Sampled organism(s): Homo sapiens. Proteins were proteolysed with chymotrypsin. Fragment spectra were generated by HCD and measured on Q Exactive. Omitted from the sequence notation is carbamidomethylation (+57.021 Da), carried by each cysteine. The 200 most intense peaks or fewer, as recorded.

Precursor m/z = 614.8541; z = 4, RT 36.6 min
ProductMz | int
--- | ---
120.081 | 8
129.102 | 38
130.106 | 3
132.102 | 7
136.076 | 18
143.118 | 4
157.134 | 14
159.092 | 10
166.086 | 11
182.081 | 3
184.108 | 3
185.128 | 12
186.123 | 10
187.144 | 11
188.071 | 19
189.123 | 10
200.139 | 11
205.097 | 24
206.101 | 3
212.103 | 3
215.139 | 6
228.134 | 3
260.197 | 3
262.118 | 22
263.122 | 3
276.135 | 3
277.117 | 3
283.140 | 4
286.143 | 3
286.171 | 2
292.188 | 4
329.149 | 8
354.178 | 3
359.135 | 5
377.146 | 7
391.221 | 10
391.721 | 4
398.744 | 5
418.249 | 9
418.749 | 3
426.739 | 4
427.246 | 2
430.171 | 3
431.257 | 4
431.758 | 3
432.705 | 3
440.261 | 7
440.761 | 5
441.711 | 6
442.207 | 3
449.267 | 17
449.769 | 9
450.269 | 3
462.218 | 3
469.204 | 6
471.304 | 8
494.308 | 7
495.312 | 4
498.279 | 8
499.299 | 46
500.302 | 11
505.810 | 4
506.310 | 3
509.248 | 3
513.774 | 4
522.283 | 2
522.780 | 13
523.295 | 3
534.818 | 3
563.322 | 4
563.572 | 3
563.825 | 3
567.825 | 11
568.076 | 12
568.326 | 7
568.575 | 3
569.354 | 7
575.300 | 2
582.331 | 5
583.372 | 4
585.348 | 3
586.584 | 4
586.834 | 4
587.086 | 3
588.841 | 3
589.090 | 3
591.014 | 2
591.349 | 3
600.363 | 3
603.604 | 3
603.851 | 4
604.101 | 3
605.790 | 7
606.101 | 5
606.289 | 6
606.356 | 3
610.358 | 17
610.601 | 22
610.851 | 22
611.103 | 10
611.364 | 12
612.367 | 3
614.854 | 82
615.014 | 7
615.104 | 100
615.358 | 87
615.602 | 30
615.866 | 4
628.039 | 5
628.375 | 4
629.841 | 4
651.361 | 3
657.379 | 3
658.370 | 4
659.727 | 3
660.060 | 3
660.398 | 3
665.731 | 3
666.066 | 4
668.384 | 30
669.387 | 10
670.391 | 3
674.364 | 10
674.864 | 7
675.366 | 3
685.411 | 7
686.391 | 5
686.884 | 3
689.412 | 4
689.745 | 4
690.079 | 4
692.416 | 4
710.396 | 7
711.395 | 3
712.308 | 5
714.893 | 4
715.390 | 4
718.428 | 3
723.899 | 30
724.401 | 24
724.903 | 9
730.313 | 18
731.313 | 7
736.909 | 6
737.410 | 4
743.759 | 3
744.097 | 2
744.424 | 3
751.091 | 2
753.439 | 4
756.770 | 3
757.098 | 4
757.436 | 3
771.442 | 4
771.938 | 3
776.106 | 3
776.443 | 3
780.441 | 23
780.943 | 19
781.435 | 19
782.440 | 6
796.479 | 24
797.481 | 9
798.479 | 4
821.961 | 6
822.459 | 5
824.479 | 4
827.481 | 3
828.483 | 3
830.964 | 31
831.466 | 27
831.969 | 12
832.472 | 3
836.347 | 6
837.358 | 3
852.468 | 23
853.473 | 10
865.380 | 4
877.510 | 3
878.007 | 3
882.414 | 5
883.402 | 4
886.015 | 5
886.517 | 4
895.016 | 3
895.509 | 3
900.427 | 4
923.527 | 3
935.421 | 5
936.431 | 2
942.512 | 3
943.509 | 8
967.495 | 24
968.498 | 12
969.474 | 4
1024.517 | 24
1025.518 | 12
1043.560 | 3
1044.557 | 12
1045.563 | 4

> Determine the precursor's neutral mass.
That works out to 2455.387 Da: (m/z − 1.00728) × 4.

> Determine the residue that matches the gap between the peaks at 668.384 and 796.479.
They sit 128.095 apart, and that matches lysine (K) (residue mass 128.095).

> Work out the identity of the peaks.
y1 = 132.102, b3-NH3++ = 184.108, y2 = 189.123, a2 = 200.139, b2 = 228.134, y3-H2O = 286.143, b7++ = 398.744, b8-H2O++ = 440.261, b8-H2O++ M+1 = 440.761, b8++ = 449.267, b8++ M+1 = 449.769, b8++ M+2 = 450.269, y5 = 462.218, b4 = 498.279, b9++ = 505.810, b9++ M+1 = 506.310, y6 = 575.300, parent-NH3++++ = 610.601, parent-NH3++++ M+1 = 610.851, parent-NH3++++ M+2 = 611.103, parent++++ = 614.854, parent++++ M+1 = 615.104, parent++++ M+2 = 615.358, b17+++ = 628.039, b17+++ M+1 = 628.375, b6-NH3 = 651.361, b18+++ = 665.731, b18+++ M+1 = 666.066, b6 = 668.384, b6 M+1 = 669.387, b6 M+2 = 670.391, y13++ = 674.364, y13++ M+1 = 674.864, y13++ M+2 = 675.366, b19+++ = 689.412, b19+++ M+1 = 689.745, b19+++ M+2 = 690.079, y14-H2O++ = 714.893, y14-H2O++ M+1 = 715.390, b20+++ = 718.428, y14++ = 723.899, y14++ M+1 = 724.401, y14++ M+2 = 724.903, y21+++ = 743.759, y21+++ M+1 = 744.097, y21+++ M+2 = 744.424, b21+++ = 756.770, b21+++ M+1 = 757.098, b21+++ M+2 = 757.436, y15-H2O++ = 771.442, y15-H2O++ M+1 = 771.938, y15++ = 780.441, y15++ M+1 = 780.943, b7 = 796.479, b7 M+1 = 797.481, b7 M+2 = 798.479, y16-H2O++ = 821.961, y16-H2O++ M+1 = 822.459, y16++ = 830.964, y16++ M+1 = 831.466, y16++ M+2 = 831.969, y16++ M+3 = 832.472, b16++ = 877.510, b16++ M+1 = 878.007, y17-H2O++ = 886.015, y17-H2O++ M+1 = 886.517, y17++ = 895.016, y18++ = 923.527

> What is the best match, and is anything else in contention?
NIRNIGKTLVTRTQGTKIASDGL
Match confidence: 0.99